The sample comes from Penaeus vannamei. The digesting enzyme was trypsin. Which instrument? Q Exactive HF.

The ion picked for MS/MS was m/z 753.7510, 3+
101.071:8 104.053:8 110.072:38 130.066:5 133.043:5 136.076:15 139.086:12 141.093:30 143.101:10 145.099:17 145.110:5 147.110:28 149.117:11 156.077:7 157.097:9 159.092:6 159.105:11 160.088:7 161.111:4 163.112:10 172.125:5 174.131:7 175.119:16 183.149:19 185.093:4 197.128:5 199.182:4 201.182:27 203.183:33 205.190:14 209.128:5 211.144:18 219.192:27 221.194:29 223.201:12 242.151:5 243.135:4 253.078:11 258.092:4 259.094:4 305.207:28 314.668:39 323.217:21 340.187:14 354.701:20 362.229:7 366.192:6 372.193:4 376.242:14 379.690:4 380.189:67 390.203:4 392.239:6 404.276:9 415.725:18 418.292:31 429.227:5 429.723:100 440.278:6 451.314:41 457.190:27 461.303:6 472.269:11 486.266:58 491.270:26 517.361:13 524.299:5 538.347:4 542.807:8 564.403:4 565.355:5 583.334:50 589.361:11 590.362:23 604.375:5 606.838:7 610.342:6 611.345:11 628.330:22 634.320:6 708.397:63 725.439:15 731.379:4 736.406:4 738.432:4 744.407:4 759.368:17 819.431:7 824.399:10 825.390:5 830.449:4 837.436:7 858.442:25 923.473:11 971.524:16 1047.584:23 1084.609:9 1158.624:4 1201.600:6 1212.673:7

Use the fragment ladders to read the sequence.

Precursor at m/z 753.7510 and 3+, hence neutral mass 2258.231 Da.

y fragments, read from the C-terminus, starting with one water and one proton (19.018):
y1 451.314: +432.296 = K(+304.21)
y2 611.345: +160.031 = C(+57.02)
y3 708.397: +97.052 = P
y4 837.436: +129.039 = E
y6 1047.584: +210.148 = a gap, perhaps L/I + P
Delta mass, final y ion to intact peptide (MH+): 1211.65 = a stretch of undetermined residues

b series, N-terminal end first, starting from the mass of a proton (1.007):
b1 362.229: +361.222 = G with the terminal +304.21
b2 491.270: +129.041 = E
b3 628.330: +137.060 = H
b4 759.368: +131.038 = M
b5 858.442: +99.074 = V
b6 971.524: +113.082 = L/I
b7 1084.609: +113.085 = L/I
b8 1212.673: +128.064 = Q

Reading, N- to C-terminus: (+304.21)-GEHMVLLQ<210.148>EPC(+57.02)K(+304.21) (unresolved stretches are given as masses). Mass does not tell L from I, so L stands for either.

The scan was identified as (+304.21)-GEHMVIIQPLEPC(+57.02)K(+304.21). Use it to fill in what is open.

210.148 Da is PL, whose residues add up to 210.137.
The peptide's calculated mass is 2258.238 Da.

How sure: high
Ions assigned: Imm-Q = 101.071, Imm-M = 104.053, Imm-H = 110.072, Imm-C(cam) = 133.043, PL-CO internal = 183.149, PL internal = 211.144, b3++ = 314.668, PLE internal = 340.187, y3++ = 354.701, b1 = 362.229, b4++ = 380.189, b5++ = 429.723, y1 = 451.314, b6++ = 486.266, b2 = 491.270, y6++ = 524.299, b7++ = 542.807, b8++ = 606.838, y2 = 611.345, b3 = 628.330, y3 = 708.397, a4 = 731.379, b4 = 759.368, y4-H2O = 819.431, a5 = 830.449, y4 = 837.436, b5 = 858.442, b6 = 971.524, y6 = 1047.584, b7 = 1084.609, y7-NH3 = 1158.624, b8 = 1212.673